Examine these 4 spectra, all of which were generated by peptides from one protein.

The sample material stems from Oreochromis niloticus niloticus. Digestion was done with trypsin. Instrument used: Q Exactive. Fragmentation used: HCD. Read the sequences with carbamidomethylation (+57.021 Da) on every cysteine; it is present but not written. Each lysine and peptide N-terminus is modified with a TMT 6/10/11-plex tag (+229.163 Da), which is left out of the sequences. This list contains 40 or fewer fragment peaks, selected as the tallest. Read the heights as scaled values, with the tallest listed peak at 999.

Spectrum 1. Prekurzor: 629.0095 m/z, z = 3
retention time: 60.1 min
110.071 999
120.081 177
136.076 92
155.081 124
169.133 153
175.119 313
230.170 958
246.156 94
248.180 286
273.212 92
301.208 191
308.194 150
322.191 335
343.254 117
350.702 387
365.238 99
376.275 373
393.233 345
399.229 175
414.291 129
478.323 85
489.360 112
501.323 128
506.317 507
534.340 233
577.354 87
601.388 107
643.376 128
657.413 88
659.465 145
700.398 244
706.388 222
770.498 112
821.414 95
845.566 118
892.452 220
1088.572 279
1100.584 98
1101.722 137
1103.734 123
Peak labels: 175.119: y1 +R, 534.340: y4 +VFL, 706.388: y6 +GD, 821.414: y7 +D, 892.452: y8 +A, 1088.572: y10 +PV, 393.233: b1 +Y, 506.317: b2 +L, 643.376: b3 +H, 322.191: b3(2+), 700.398: b4 +G, 350.702: b4(2+), 399.229: b5(2+) +P, 365.238: a1, 478.323: a2, 155.081: int(GP), 110.071: imm. H, 120.081: imm. F, 136.076: imm. Y, 230.170: intact tag
Ranking:
* YLHGPPVADGDVFLR	0.99

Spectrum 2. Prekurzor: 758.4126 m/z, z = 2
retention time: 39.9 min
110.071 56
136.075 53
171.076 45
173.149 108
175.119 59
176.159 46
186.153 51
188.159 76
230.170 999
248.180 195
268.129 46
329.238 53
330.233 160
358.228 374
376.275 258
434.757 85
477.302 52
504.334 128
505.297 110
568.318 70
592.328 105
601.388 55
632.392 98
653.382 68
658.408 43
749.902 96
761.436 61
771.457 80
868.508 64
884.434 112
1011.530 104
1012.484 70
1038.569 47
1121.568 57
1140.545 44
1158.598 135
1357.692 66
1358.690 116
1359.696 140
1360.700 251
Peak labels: 376.275: y1 +K, 504.334: y2 +Q, 632.392: y3 +Q, 761.436: y4 +E, 1011.530: y6 +SY, 1158.598: y7 +F, 358.228: b1 +Q, 505.297: b2 +F, 592.328: b3 +S, 884.434: b5 +YE, 1012.484: b6 +Q, 1140.545: b7 +Q, 330.233: a1, 477.302: a2, 749.902: precursor-17(2+), 136.075: imm. Y, 230.170: intact tag
Ranking:
* QFSYEQQK	0.99

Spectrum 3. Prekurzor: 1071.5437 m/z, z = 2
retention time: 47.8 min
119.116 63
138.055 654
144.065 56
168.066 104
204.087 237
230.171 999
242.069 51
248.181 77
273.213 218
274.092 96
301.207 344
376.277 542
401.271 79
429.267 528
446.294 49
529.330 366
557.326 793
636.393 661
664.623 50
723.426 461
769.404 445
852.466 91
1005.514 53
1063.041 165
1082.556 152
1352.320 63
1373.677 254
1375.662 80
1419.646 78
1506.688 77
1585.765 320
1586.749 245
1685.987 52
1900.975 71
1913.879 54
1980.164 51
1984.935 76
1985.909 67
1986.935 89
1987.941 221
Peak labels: 376.277: y1 +K, 636.393: y3 +PY, 723.426: y4 +S, 852.466: y5 +E, 1082.556: y7 +TE, 1373.677: y10 +GSF, 1585.765: y12 +PD, 301.207: b1 +A, 429.267: b2 +Q, 557.326: b3 +Q, 769.404: b5 +PD, 1419.646: b11, 1506.688: b12 +S, 273.213: a1, 401.271: a2, 529.330: a3, 1063.041: precursor-17(2+), 230.171: intact tag
Ranking:
* AQQPDGSFTEESPYK	0.99

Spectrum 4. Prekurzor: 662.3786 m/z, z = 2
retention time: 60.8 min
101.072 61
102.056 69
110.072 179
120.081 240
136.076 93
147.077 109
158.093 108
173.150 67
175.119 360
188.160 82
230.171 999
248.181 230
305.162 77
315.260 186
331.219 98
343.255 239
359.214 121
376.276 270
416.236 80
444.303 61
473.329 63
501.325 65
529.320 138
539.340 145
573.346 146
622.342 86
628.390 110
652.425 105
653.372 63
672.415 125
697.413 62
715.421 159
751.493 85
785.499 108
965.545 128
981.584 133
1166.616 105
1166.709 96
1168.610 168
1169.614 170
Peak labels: 175.119: y1 +R, 965.545: y9, 359.214: b1 +E, 416.236: b2 +G, 529.320: b3 +L, 628.390: b4 +V, 715.421: b5 +S, 158.093: y1-17, 305.162: y2-17, 697.413: b5-18, 331.219: a1, 501.325: a3, 653.372: precursor-18(2+), 102.056: imm. E, 120.081: imm. F, 230.171: intact tag
Ranking:
* EGLVSISSFR	0.99
Further peaks fit a co-eluting peptide: ITEVLYK (2+), giving 376.276: y1, 444.303: b2, 539.340: y2, 573.346: b3, 652.425: y3, 672.415: b4, 751.493: y4, 785.499: b5, 981.584: y6

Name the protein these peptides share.
Complement component 5 (c5, I3IW28).